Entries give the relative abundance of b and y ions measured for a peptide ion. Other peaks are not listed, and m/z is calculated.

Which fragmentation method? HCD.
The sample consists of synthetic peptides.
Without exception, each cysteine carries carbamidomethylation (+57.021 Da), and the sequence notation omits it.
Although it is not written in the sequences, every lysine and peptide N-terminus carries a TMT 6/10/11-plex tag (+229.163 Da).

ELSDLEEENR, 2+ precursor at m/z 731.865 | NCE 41
175.119 45 y(1)
289.162 48 y(2)
359.213 54 b(1)
418.204 17 y(3)
472.297 18 b(2)
547.247 21 y(4)
559.329 11 b(3)
674.356 100 b(4)
676.290 3 y(5)
787.440 23 b(5)
789.374 41 y(6)
904.401 4 y(7)
916.482 21 b(6)
991.433 7 y(8)
1045.525 8 b(7)
1104.517 9 y(9)
1174.568 2 b(8)

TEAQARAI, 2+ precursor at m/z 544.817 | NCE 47
132.102 25 y(1)
203.139 17 y(2)
331.218 32 b(1)
359.240 11 y(3)
430.277 10 y(4)
443.751 22 b(6)^2
460.260 99 b(2)
531.298 100 b(3)
558.336 8 y(5)
629.373 43 y(6)
659.356 84 b(4)
730.393 32 b(5)
758.416 16 y(7)

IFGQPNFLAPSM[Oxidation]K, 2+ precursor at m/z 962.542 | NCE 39
343.254 69 b(1)
376.276 36 y(1)
490.323 34 b(2)
523.311 3 y(2)
547.344 43 b(3)
675.403 100 b(4)
707.396 31 y(4)
778.433 11 y(5)
886.498 21 b(6)
891.517 4 y(6)
1033.567 27 b(7)
1146.651 23 b(8)
1217.688 24 b(9)
1249.681 7 y(9)
1401.773 3 b(11)

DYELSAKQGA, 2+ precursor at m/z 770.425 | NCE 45
147.076 1 y(2)
275.135 1 y(3)
345.197 100 b(1)
508.260 24 b(2)
632.393 8 y(4)
633.361 4 b(7)^2
637.303 56 b(3)
697.390 1 b(8)^2
703.430 5 y(5)
750.387 18 b(4)
790.462 6 y(6)
837.419 17 b(5)
903.546 3 y(7)
908.456 6 b(6)
1032.589 1 y(8)
1195.652 1 y(9)

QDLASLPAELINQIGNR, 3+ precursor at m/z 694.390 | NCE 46
175.119 29 y(1)
289.162 5 y(2)
346.183 19 y(3)
358.229 20 b(1)
459.267 15 y(4)
473.256 100 b(2)
586.340 49 b(3)
587.326 18 y(5)
657.377 58 b(4)
701.369 31 y(6)
744.409 70 b(5)
814.453 18 y(7)
857.493 21 b(6)
927.537 10 y(8)
1025.583 2 b(8)
1056.580 7 y(9)
1127.617 9 y(10)
1154.625 4 b(9)
1224.670 8 y(11)

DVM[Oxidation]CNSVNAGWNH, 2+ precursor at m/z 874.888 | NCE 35
156.077 100 y(1)
270.120 48 y(2)
345.197 33 b(1)
444.266 21 b(2)
456.199 7 y(3)
513.220 16 y(4)
584.258 11 y(5)
591.301 10 b(3)
698.300 8 y(6)
751.332 4 b(4)
797.369 3 y(7)
865.375 8 b(5)
884.401 2 y(8)
952.407 14 b(6)
1051.475 10 b(7)
1158.474 1 y(10)
1165.518 9 b(8)
1236.555 5 b(9)
1293.577 8 b(10)
1479.656 1 b(11)
1593.699 2 b(12)

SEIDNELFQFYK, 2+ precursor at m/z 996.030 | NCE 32
317.202 17 b(1)
376.276 63 y(1)
446.245 52 b(2)
539.339 51 y(2)
559.329 26 b(3)
674.356 100 b(4)
686.407 48 y(3)
788.399 18 b(5)
814.466 37 y(4)
917.441 60 b(6)
961.534 43 y(5)
1030.525 48 b(7)
1074.619 26 y(6)
1177.594 32 b(8)
1203.661 10 y(7)
1305.652 28 b(9)
1317.704 41 y(8)
1432.731 18 y(9)
1452.721 17 b(10)
1545.815 11 y(10)
1615.784 9 b(11)
1674.858 5 y(11)

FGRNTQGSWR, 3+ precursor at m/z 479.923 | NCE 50
175.119 100 y(1)
295.684 8 b(3)^2
352.706 2 b(4)^2
361.198 18 y(2)
377.239 33 b(1)
403.230 3 b(5)^2
434.260 31 b(2)
448.230 7 y(3)
467.259 3 b(6)^2
505.252 27 y(4)
531.265 2 y(9)^2
590.361 3 b(3)
633.310 11 y(5)
734.358 7 y(6)
848.401 7 y(7)
1061.524 1 y(9)

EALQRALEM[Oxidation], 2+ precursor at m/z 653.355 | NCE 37
166.053 19 y(1)
295.096 3 y(2)
359.213 55 b(1)
414.250 54 b(5)^2
430.250 51 b(2)
449.769 20 b(6)^2
506.311 35 b(7)^2
543.334 100 b(3)
570.832 81 b(8)^2
671.393 49 b(4)
876.461 3 y(7)
947.498 9 y(8)
1011.615 4 b(7)

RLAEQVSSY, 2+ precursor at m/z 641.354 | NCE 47
182.081 88 y(1)
269.113 28 y(2)
350.221 100 b(4)^2
386.271 35 b(1)
414.250 74 b(5)^2
463.785 6 b(6)^2
499.355 8 b(2)
507.301 2 b(7)^2
570.393 15 b(3)
699.435 81 b(4)
827.494 34 b(5)
926.562 1 b(6)

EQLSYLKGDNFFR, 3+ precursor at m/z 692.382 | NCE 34
175.119 45 y(1)
322.187 5 y(2)
359.213 23 b(1)
469.256 4 y(3)
487.271 19 b(2)
556.806 7 y(7)^2
583.299 78 y(4)
600.355 12 b(3)
613.348 6 y(8)^2
660.900 37 b(7)^2
687.387 28 b(4)
689.411 6 b(8)^2
694.880 8 y(9)^2
738.396 11 y(10)^2
746.924 100 b(9)^2
755.347 9 y(6)
794.938 8 y(11)^2
803.946 25 b(10)^2
850.451 9 b(5)
858.967 15 y(12)^2
877.480 17 b(11)^2
951.014 21 b(12)^2
963.535 3 b(6)
1112.605 2 y(7)